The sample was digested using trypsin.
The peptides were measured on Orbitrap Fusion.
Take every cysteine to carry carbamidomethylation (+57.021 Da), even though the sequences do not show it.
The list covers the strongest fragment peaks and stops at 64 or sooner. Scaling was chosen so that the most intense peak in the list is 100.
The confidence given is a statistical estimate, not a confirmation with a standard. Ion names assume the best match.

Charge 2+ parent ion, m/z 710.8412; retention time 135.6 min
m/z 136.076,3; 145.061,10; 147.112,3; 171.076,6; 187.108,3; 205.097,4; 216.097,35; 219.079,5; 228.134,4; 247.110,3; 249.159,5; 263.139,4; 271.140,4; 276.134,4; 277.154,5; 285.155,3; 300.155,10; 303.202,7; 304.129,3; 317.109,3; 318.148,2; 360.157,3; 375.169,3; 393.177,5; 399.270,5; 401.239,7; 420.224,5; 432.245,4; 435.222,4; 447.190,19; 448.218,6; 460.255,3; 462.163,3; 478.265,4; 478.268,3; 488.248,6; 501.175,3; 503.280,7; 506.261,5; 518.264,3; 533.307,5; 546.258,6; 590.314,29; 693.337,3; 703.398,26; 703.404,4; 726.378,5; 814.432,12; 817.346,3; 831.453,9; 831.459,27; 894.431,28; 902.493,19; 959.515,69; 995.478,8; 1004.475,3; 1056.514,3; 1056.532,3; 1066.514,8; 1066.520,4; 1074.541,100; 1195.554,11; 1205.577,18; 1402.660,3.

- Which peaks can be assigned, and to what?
  y1: 147.112
y3: 303.202
y4: 432.245
y5: 503.280
y6: 590.314
y7: 703.398
y8: 831.459
y9: 902.493
y10: 959.515
y11: 1074.541
y12: 1205.577
b2: 145.061
b3: 216.097
b5: 462.163
y8-NH3: 814.432
y11-H2O: 1056.532
b6-H2O: 501.175

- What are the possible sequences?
  SGAMDGAQLSAEGVK (confident, 99%)